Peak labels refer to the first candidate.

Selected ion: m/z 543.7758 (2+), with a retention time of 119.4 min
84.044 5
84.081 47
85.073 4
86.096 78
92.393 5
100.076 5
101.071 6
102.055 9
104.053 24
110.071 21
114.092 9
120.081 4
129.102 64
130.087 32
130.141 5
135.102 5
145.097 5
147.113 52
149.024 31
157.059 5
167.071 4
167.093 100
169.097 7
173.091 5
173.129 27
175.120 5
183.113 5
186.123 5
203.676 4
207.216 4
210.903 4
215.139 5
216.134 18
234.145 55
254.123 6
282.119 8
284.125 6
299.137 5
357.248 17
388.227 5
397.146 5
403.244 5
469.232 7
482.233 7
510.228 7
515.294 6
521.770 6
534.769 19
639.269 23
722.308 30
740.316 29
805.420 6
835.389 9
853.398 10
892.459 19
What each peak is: 84.044 = E-H2O immonium | 84.081 = K-NH3 immonium | 86.096 = L/I immonium | 102.055 = E immonium | 110.071 = H immonium | 129.102 = y1-H2O | 130.087 = y1-NH3 | 147.113 = y1 | 167.093 = a1 | 215.139 = int. TL | 216.134 = y2-H2O | 234.145 = y2 | 254.123 = a2 | 282.119 = b2 | 397.146 = b3 | 482.233 = a4 | 510.228 = b4 | 534.769 = prec-H2O^2+ | 639.269 = b5 | 722.308 = b6-H2O | 740.316 = b6 | 805.420 = y7 | 835.389 = b7-H2O | 853.398 = b7 | 892.459 = y8
Leading candidate: H[Carbamidomethyl]SDLETLSK [0.70]; else [Carbamidomethyl]-HSDLETLSK [0.15]
Observed mass: 1085.537 Da

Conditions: Recorded for this sample: organism: Helicobacter pylori. Digest: trypsin.